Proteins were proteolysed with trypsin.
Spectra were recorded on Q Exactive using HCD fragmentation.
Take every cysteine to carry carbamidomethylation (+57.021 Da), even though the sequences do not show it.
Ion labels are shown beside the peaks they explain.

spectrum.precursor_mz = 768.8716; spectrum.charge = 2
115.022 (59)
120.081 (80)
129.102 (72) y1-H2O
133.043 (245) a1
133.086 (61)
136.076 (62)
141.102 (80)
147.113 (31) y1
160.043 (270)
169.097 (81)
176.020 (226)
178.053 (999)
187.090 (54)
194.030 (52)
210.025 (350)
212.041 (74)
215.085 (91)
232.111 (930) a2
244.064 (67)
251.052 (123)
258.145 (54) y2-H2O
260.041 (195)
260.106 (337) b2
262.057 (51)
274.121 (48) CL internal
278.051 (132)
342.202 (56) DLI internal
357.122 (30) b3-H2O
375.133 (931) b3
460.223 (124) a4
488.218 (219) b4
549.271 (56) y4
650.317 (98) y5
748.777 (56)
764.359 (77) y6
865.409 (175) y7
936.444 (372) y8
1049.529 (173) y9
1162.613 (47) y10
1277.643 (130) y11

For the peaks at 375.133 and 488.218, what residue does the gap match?
Here the gap is 113.085, a match for leucine or isoleucine (L/I) with its residue mass of 113.084.

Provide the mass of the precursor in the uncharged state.
Computed: 1535.729 Da. Method: (m/z − 1.00728) × 2.

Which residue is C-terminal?
Lysine [K].

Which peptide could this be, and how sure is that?
1. CVDLIATNTCLEK (99%)

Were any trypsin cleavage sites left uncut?
The peptide contains none.